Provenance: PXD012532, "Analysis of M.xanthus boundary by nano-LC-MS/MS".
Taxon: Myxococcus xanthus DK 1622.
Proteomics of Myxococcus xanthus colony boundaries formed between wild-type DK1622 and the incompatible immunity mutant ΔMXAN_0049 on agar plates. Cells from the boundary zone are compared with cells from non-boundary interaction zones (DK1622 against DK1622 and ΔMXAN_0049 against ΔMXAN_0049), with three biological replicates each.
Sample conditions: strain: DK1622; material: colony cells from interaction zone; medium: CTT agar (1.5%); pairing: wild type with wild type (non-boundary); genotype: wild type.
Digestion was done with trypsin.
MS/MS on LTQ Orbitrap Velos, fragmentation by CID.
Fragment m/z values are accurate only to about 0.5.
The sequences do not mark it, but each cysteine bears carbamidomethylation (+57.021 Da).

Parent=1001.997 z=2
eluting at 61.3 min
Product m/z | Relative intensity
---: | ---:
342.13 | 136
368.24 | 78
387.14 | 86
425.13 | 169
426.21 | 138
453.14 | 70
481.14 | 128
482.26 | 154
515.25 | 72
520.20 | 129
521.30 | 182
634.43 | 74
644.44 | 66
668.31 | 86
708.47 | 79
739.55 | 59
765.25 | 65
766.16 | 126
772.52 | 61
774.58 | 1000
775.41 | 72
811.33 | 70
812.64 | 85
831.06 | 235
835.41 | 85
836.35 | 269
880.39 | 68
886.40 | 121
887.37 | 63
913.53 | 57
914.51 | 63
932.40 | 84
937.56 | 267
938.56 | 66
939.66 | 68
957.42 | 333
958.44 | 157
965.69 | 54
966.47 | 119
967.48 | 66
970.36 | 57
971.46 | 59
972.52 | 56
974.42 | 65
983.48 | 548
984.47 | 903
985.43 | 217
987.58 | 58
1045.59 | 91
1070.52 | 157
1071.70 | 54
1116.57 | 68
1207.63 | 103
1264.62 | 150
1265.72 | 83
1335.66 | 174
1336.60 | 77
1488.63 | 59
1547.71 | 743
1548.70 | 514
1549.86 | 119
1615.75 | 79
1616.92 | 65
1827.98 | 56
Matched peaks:
  387.14 y_3 +PDR
  515.25 y_4 +Q
  644.44 y_5 +E
  772.52 y_6 +Q
  886.40 y_7 +N
  957.42 y_8 +A
  1070.52 y_9 +L
  1207.63 y_10 +H
  1264.62 y_11 +G
  1335.66 y_12 +A
  668.31 y_12(2+)
  1547.71 y_14 +PD
  774.58 y_14(2+)
  831.06 y_15(2+) +I
  880.39 y_16(2+) +V
  342.13 b_3 +LEV
  932.40 b_9
  1045.59 b_10 +L
  1116.57 b_11 +A
  1615.75 b_15
  1827.98 b_17 +PD
  914.51 b_9-18
  887.37 y_7 13C
  958.44 y_8 13C
  1071.70 y_9 13C
  1265.72 y_11 13C
  1336.60 y_12 13C
  1548.70 y_14 13C
  1616.92 b_15 13C
Top candidate: LEVIPDAGHLANQEQPDR selected as M+1 (fairly confident)
Mods: none; Elemental formula: C85H136N26O30; Monoisotopic mass: 2000.9916 Da; Explained intensity: 51%; Bond coverage: 14 of 17; Protein match: Hydrolase, alpha/beta fold family (MXAN_3278, Q1D796); Location: 231-248; Stretches of unproven order: L1-E2, P5-D6, P16-D17